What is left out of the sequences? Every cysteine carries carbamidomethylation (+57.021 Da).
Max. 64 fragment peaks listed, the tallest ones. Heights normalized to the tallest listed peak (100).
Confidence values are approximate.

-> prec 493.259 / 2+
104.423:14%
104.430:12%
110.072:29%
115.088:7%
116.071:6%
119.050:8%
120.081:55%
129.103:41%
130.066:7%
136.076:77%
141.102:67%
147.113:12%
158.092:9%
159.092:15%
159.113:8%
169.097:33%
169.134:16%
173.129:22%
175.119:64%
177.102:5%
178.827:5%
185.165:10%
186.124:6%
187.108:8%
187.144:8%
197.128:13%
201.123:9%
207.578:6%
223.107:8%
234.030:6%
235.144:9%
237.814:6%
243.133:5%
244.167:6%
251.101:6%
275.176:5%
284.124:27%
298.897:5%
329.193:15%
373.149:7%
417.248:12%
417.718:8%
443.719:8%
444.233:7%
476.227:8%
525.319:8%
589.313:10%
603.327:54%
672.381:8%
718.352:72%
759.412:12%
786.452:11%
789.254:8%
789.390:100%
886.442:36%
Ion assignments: 175.119 = y1 +R, 417.248 = y3 +LE, 603.327 = y4 +W, 718.352 = y5 +D, 789.390 = y6 +A, 886.442 = y7 +P, 443.719 = y7++, 197.128 = b2 +VP, 158.092 = y1-NH3, 169.134 = a2, 284.124 = internal PAD, 373.149 = internal ADW, 159.092 = imm W
Proposed peptide: VPADWLER (prob. 99%)
Theoretical neutral mass: 984.5029 Da | Intensity explained: 42% | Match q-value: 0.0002 | Organism: Bordetella bronchiseptica | Precursor neutral mass: 984.503 Da | Order taken from the database: L6-E7

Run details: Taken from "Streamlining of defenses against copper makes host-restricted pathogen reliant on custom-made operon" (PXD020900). The sample material stems from Bordetella bronchiseptica. Digest: trypsin. Instrument | Q Exactive.